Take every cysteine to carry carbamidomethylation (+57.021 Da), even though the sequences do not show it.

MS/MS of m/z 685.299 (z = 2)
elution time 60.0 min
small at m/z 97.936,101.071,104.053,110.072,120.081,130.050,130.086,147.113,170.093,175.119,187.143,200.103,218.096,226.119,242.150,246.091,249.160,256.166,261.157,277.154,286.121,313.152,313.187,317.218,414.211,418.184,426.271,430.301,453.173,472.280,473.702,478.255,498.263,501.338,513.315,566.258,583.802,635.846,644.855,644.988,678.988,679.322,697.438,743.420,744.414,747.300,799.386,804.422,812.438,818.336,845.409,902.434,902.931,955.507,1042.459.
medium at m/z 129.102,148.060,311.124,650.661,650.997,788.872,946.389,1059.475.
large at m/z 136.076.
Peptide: NMDKEEAQLYE
Probability: 99%
Other contenders: none in contention
Theoretical neutral mass: 1368.5867 Da
Explained intensity: 39%
Backbone bonds with an ion: 6 of 10
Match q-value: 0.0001
Neutral mass: 1368.583 Da
Peak assignments: 148.060 (y1), 311.124 (y2), 246.091 (b2), 747.300 (b6), 818.336 (b7), 946.389 (b8), 473.702 (b8++), 1059.475 (b9), 130.050 (y1-H2O), 1042.459 (b9-NH3), 218.096 (a2), 313.187 (internal-AQL), 101.071 (immonium Q), 104.053 (immonium M), 136.076 (immonium Y)

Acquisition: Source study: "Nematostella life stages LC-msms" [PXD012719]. The sample was obtained from Nematostella vectensis. Proteins were digested with trypsin. Acquisition details: instrument Q Exactive, fragmentation HCD.